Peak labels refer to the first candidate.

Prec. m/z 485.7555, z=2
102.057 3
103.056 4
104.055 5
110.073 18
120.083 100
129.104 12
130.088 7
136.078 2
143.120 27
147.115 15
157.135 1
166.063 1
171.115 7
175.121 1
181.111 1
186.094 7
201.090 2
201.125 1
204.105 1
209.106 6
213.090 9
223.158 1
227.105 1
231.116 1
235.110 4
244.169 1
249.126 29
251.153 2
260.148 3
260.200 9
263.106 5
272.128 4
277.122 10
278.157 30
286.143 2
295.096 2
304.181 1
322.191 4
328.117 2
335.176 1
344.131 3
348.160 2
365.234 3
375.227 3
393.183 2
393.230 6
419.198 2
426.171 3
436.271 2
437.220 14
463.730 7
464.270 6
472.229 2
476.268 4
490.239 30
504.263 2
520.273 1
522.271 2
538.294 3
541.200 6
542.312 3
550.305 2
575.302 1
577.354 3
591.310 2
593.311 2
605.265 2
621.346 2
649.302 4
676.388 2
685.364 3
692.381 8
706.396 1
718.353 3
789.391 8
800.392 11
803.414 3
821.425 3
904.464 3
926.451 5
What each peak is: [(147.115, "y1 +K"), (260.200, "y2 +I"), (375.227, "y3 +D"), (538.294, "y4 +Y"), (685.364, "y5 +F"), (800.392, "y6 +D"), (171.115, "b2 +AV"), (286.143, "b3 +D"), (129.104, "y1-H2O"), (130.088, "y1-NH3"), (143.120, "a2"), (426.171, "internal-DFY"), (541.200, "internal-DFYD"), (120.083, "F immonium"), (136.078, "Y immonium")]
Top candidate: AVDFYDIK (99%)
PTMs: none
Molecular formula: C46H67N9O14
Precursor mass error: +16.2 ppm
Explained intensity: 41%
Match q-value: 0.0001
Observed mass: 969.496 Da

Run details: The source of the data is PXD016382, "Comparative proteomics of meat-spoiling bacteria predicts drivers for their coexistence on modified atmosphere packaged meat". Recorded for this sample: material: bacterial cells; medium: meat simulation medium; time: exponential growth phase. Protease: trypsin. The spectra come from Q Exactive HF-X, and fragmentation was by HCD.